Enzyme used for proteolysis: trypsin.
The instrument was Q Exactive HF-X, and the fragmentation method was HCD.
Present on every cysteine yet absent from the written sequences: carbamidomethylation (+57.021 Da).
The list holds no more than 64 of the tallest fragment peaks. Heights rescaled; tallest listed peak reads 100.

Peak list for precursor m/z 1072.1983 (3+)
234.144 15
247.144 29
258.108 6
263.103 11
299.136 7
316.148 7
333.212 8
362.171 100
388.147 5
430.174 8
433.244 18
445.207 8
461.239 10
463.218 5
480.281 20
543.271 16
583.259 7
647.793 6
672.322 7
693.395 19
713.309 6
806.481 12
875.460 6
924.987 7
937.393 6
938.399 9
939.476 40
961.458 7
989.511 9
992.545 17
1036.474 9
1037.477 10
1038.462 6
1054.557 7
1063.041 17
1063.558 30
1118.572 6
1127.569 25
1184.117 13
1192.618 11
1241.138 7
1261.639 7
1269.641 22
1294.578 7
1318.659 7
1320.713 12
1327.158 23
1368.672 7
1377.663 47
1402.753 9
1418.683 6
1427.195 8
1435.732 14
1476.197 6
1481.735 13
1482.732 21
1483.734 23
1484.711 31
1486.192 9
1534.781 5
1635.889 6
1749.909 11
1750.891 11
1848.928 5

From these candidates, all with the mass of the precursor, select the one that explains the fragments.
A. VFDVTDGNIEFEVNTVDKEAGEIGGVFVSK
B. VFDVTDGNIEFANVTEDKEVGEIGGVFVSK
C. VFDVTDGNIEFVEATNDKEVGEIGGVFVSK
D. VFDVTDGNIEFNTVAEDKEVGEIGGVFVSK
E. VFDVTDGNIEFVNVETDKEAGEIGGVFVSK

Which one? A, VFDVTDGNIEFEVNTVDKEAGEIGGVFVSK.

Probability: 99%
Peaks accounted for: y2 (234.144), b2 (247.144), int EAG (258.108), int FD (263.103), int DVT (316.148), y3 (333.212), b3 (362.171), int TDGN (388.147), a4 (433.244), b4 (461.239), int FDVT (463.218), y4 (480.281), y7 (693.395), y8 (806.481), y17^2 (875.460), y18^2 (924.987), b9 (961.458), y19^2 (989.511), y10 (992.545), y20^2 (1063.041), y11 (1063.558), y21-18^2 (1118.572), y21^2 (1127.569), y22^2 (1184.117), y12 (1192.618), y23^2 (1241.138), y24^2 (1269.641), y25-17^2 (1318.659), y13 (1320.713), y25^2 (1327.158), y26-18^2 (1368.672), y26^2 (1377.663), y27-17^2 (1418.683), y27^2 (1427.195), y14 (1435.732), y28-17^2 (1476.197), b28-17^2 (1482.732), y28^2 (1484.711), y15 (1534.781), y16 (1635.889), y17 (1749.909)
Likely also present: NPTNYFAEVEQMAYAPSNMIPGIEPSPDK [z=3] - y6 (672.322), y9 (939.476), b9 (1036.474), y14 (1481.735)